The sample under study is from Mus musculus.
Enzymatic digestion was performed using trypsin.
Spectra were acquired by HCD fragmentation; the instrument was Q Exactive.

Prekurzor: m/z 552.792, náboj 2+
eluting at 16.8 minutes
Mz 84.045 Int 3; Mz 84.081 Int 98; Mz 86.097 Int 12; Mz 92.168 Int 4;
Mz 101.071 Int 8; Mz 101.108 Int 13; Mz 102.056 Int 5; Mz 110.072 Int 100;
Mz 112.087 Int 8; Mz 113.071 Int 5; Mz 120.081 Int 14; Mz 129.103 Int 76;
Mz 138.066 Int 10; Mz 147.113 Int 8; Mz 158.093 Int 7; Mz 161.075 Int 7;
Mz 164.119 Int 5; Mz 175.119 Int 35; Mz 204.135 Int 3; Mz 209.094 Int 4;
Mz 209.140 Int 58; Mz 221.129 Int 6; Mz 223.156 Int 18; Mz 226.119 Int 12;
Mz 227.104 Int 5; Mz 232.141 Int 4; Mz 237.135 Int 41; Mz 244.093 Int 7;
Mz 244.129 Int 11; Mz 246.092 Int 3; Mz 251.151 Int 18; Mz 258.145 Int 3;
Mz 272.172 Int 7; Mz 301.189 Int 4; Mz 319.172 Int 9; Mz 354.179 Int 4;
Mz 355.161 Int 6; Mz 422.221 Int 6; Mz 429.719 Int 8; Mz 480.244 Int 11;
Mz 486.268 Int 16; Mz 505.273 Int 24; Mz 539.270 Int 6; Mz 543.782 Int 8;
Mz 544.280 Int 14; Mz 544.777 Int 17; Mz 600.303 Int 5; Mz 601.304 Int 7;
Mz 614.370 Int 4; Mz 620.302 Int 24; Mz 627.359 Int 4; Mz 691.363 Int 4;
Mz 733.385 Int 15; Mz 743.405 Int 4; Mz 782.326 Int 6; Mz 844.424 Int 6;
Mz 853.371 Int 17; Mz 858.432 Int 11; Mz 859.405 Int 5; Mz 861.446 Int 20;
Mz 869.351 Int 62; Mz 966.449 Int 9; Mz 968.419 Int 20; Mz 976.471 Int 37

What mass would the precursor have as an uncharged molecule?
Mass (neutral) 1103.569 Da, computed as (m/z − 1.00728) × 2.

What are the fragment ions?
84.05: imm Q-NH3
84.08: imm K-NH3
86.10: imm L/I
101.07: imm Q
101.11: a1
112.09: imm R-NH3
158.09: y1-NH3
175.12: y1
226.12: b2-H2O
227.10: b2-NH3
232.14: y2
244.13: b2
319.17: y3
354.18: b3-H2O
355.16: b3-NH3
422.22: y8-H2O²⁺
505.27: y5
543.78: prec-H2O²⁺
600.30: b5
620.30: y6
733.39: y7
844.42: y8-NH3
861.45: y8
976.47: y9

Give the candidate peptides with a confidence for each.
KDQLDSVSGR
Reliability: 99%